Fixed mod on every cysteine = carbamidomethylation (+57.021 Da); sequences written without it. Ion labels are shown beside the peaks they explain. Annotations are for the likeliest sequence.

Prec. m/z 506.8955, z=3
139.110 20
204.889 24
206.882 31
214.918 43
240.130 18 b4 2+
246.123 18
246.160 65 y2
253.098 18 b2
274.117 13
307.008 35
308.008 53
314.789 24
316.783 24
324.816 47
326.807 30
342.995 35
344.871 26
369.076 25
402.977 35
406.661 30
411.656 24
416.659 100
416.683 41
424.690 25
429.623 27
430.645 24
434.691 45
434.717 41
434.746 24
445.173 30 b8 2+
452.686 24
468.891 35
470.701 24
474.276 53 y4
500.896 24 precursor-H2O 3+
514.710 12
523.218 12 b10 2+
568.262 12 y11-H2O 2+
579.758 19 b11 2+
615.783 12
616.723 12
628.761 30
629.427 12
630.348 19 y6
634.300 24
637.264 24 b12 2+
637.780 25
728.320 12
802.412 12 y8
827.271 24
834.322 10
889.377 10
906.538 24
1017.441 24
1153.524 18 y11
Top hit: DHLLAEGDGVLDAR plus a calcium ion in place of two protons (+37.947 Da), site not determined (confidence 90%)
Protein match: Profilin (PFN3, A0A2I3RE90)
Protein positions: 76-89

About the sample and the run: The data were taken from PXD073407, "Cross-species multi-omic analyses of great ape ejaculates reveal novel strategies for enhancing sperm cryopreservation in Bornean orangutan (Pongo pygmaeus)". The study covers Pan troglodytes and Pongo pygmaeus. Proteolysis: trypsin. The experiment used Orbitrap Fusion as its mass spectrometer.